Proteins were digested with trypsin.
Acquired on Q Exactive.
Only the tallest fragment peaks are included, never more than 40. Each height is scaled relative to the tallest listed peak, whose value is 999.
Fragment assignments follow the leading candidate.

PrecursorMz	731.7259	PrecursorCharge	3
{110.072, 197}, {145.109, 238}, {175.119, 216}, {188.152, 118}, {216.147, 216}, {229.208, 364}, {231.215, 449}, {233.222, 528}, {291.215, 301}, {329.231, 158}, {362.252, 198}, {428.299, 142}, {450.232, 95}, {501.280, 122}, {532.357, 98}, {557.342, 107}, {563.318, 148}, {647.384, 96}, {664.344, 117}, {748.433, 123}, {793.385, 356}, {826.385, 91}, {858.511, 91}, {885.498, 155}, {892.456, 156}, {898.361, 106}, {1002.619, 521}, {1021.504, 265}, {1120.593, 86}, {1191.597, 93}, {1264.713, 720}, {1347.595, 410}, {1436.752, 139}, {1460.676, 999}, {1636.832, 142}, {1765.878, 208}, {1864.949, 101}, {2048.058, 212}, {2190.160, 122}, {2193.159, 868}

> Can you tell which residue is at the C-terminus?
R, that is, arginine.

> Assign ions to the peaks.
y(1) 175.119
y(9) 1264.713
y(11) 1436.752
y(13) 1636.832
y(14) 1765.878
y(15) 1864.949
b(1) 216.147
b(2) 329.231
b(3) 428.299
b(4) 557.342
a(1) 188.152
precursor 2193.159
tag ion 145.109

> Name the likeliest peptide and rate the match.
(+144.10)-ALVEAEGN(+0.98)FDK(+144.10)AEEILR [near certain]

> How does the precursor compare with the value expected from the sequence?
The m/z calculates to 731.7262, so the error is -0.4 ppm.